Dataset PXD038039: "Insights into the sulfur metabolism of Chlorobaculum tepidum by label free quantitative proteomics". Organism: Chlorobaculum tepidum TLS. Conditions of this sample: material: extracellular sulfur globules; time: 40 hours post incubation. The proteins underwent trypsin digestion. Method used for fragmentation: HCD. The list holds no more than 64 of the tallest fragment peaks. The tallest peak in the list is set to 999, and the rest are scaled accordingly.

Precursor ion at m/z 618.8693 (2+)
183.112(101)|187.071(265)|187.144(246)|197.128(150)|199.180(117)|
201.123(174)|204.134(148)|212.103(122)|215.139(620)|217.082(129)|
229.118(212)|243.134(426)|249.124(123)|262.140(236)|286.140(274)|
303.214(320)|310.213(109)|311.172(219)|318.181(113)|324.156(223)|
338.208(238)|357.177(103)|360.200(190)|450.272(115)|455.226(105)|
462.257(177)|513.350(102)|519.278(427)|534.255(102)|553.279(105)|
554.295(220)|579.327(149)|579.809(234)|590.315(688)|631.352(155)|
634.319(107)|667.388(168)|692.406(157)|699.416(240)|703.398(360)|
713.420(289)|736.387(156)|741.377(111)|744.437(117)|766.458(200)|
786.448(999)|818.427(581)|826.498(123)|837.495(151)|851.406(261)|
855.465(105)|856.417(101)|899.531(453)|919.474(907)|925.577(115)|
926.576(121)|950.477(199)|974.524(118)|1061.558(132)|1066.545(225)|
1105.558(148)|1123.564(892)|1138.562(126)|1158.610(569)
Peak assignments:
y4 513.350
y6 699.416
y7 786.448
y8 899.531
y8²⁺ 450.272
b3 338.208
a2 197.128
a3 310.213
Candidate: [-17.0265]-QIILSADRPIK, 90%
Modifications: cyclisation to pyroglutamate on the N-terminus | Molecular formula: C56H97N15O16 | Monoisotopic mass: 1235.7238 Da | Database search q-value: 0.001 | From protein: Chromosomal replication initiator protein DnaA (dnaA, Q8KGG6) | Order not shown by the fragments: Q1-I3, A6-D7, R8-K11